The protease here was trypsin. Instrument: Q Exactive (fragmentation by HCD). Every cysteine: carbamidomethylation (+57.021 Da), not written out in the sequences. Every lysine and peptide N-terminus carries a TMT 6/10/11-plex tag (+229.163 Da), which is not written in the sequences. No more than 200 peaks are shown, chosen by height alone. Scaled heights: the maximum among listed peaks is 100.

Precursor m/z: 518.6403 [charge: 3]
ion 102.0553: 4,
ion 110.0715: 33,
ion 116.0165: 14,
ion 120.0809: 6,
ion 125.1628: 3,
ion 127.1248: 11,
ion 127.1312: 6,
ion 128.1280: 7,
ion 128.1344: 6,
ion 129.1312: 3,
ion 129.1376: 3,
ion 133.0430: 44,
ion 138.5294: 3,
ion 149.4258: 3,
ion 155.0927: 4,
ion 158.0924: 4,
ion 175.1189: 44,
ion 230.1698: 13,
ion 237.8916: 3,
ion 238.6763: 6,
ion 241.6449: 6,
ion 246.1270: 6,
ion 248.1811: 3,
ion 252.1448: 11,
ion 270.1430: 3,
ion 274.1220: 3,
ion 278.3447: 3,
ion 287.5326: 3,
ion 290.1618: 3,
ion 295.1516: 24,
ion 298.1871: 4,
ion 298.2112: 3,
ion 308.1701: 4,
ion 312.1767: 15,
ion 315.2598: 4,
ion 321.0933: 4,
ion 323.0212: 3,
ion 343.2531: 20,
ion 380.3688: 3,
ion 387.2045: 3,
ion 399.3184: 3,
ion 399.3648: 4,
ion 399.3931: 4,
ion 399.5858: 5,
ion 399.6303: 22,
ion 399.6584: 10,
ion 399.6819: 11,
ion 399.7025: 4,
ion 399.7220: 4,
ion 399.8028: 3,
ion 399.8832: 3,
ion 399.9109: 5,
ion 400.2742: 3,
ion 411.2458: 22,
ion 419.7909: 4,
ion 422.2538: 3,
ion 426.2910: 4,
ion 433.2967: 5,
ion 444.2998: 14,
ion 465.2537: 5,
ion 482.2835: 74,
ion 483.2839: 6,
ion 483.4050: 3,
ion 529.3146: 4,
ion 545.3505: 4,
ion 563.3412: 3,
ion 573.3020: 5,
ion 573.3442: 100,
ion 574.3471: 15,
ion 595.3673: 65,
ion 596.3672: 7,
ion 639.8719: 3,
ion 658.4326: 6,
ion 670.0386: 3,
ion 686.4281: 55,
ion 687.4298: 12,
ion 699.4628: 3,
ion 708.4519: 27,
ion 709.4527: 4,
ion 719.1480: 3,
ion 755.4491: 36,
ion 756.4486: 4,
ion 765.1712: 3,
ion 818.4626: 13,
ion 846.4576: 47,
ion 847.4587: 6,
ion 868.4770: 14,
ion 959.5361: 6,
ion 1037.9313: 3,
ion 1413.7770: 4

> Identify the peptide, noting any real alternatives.
ITELCLLAVHR - 0.99

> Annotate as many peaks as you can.
175.1189 [y1], 312.1767 [y2], 411.2458 [y3], 482.2835 [y4], 241.6449 [y4++], 595.3673 [y5], 298.1871 [y5++], 708.4519 [y6], 868.4770 [y7], 343.2531 [b1], 444.2998 [b2], 573.3442 [b3], 686.4281 [b4], 846.4576 [b5], 959.5361 [b6], 158.0924 [y1-NH3], 295.1516 [y2-NH3], 465.2537 [y4-NH3], 426.2910 [b2-H2O], 315.2598 [a1], 545.3505 [a3], 658.4326 [a4], 818.4626 [a5], 246.1270 [internal LC-CO], 274.1220 [internal LC], 298.2112 [internal LLA], 308.1701 [internal AVH], 387.2045 [internal LCL], 102.0553 [immonium E], 110.0715 [immonium H], 133.0430 [immonium C(cam)], 230.1698 [tag ion], 127.1248 [reporter ion], 127.1312 [reporter ion], 128.1280 [reporter ion], 128.1344 [reporter ion], 129.1312 [reporter ion], 129.1376 [reporter ion], 483.2839 [y4 isotope], 574.3471 [b3 isotope], 596.3672 [y5 isotope], 687.4298 [b4 isotope], 709.4527 [y6 isotope], 847.4587 [b5 isotope]

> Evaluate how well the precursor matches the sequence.
The theoretical value, m/z 518.6394, yields a relative error of +1.8 ppm.

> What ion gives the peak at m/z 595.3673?
At m/z 595.3673: y5, corresponding to the last 5 residues (LAVHR), charge 1+.